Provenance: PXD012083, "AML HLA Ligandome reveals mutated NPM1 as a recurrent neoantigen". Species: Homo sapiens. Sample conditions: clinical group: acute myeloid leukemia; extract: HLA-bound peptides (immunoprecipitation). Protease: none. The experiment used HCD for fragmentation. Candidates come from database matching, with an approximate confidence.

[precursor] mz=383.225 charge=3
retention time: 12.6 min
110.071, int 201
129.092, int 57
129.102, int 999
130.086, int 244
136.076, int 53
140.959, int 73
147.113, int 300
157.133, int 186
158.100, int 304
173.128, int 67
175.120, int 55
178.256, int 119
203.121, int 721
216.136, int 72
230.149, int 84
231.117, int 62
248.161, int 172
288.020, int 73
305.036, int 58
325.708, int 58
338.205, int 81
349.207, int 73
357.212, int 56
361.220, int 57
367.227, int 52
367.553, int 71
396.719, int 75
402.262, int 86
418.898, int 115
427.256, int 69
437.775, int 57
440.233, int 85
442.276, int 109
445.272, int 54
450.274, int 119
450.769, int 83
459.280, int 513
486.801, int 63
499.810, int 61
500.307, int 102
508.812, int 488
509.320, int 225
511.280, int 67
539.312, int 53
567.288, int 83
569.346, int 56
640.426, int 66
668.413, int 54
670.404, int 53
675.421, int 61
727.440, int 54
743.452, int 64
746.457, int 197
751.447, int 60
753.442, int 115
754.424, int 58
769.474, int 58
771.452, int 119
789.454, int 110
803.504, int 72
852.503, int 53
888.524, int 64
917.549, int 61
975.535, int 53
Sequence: MVNGRKITTK (prob. 99%)
PTMs: none
Elemental formula: C48H90N16O14S
Theoretical neutral mass: 1146.6543 Da
Matched intensity: 52%
Source protein: DnaJ homolog subfamily B member 6 (DNAJB6, O75190)
Residues: 197-206
Taxon: Homo sapiens
Order not fixed by the main ion series: G4-I7
Fragment matches: {"y1": 147.113, "y2": 248.161, "y3": 349.207, "y7": 803.504, "y7²⁺": 402.262, "y8": 917.549, "y8²⁺": 459.280, "y9²⁺": 508.812, "b2": 231.117, "y1-H2O": 129.102, "y1-NH3": 130.086, "y2-H2O": 230.149, "y4-NH3": 445.272, "y8-H2O²⁺": 450.274, "y8-NH3²⁺": 450.769, "y9-H2O²⁺": 499.810, "y9-NH3²⁺": 500.307, "a2": 203.121}